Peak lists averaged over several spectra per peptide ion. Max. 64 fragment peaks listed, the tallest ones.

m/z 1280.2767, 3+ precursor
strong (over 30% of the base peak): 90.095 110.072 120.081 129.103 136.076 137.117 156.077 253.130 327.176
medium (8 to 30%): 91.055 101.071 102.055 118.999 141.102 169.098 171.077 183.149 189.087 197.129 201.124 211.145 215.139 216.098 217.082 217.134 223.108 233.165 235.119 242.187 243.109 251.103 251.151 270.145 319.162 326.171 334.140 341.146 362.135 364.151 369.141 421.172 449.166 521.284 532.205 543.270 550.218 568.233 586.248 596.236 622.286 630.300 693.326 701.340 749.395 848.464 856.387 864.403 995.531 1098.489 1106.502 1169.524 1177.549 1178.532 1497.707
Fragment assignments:
102.055  imm(E)
110.072  imm(H)
120.081  imm(F)
156.077  y1
235.119  y2-H2O
251.151  b2
253.130  y2
270.145  int. PAT
521.284  b6
701.340  y12++
749.395  b8
848.464  b9
995.531  b10
Top candidate: HLAGAAIDVFPTEPATN(+0.98)SDPFTSPLCEFDN(+0.98)VLLTPH
Match confidence: tentative

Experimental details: The sample material stems from Escherichia coli. Fragmentation = HCD.